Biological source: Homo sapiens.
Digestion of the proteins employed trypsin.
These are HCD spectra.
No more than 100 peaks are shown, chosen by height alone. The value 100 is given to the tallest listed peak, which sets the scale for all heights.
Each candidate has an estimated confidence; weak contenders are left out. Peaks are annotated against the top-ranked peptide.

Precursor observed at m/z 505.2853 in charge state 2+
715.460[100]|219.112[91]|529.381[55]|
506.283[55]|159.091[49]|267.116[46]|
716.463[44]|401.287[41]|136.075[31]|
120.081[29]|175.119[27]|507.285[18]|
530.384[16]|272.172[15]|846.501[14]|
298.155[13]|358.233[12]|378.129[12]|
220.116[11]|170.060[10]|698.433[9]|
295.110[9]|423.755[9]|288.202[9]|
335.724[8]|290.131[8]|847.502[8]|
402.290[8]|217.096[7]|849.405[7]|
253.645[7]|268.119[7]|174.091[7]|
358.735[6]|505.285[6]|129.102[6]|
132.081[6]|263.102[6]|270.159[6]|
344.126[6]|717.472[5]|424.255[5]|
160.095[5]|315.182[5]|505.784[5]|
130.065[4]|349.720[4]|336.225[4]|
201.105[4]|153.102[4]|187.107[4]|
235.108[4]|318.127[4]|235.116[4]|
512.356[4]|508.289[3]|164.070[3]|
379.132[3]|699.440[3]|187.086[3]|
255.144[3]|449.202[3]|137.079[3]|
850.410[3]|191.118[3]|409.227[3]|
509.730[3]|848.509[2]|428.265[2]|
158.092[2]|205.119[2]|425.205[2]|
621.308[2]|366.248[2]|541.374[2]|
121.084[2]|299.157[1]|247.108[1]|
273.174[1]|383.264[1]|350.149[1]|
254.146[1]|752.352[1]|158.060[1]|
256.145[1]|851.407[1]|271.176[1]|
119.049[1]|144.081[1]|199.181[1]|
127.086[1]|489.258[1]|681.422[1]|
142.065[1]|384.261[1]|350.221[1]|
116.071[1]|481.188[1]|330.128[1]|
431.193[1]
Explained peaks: 175.119: y1 | 288.202: y2 | 401.287: y3 | 529.381: y4 | 715.460: y5 | 358.233: y5(2+) | 846.501: y6 | 423.755: y6(2+) | 295.110: b2 | 481.188: b3 | 158.092: y1-NH3 | 271.176: y2-NH3 | 384.261: y3-NH3 | 512.356: y4-NH3 | 698.433: y5-NH3 | 349.720: y5-NH3(2+) | 409.227: b6-H2O(2+) | 267.116: a2 | 505.285: parent(2+) | 290.131: internal MW-CO | 315.182: internal WK | 318.127: internal MW | 428.265: internal WKL | 136.075: Imm-Y | 159.091: Imm-W | 137.079: Imm-Y+i | 160.095: Imm-W+i | 268.119: a2+i | 350.221: y5-NH3(2+)+i | 358.735: y5(2+)+i | 402.290: y3+i | 424.255: y6(2+)+i | 505.784: parent(2+)+i | 530.384: y4+i | 699.440: y5-NH3+i | 716.463: y5+i | 717.472: y5+2i | 847.502: y6+i | 848.509: y6+2i
Sequence: YMWKLLR
P(correct): 0.99
Mods: none
Cleavages seen: 6 of 6
Protein's organism: Homo sapiens
Measured neutral mass: 1008.556 Da
Order not fixed by the main ion series: none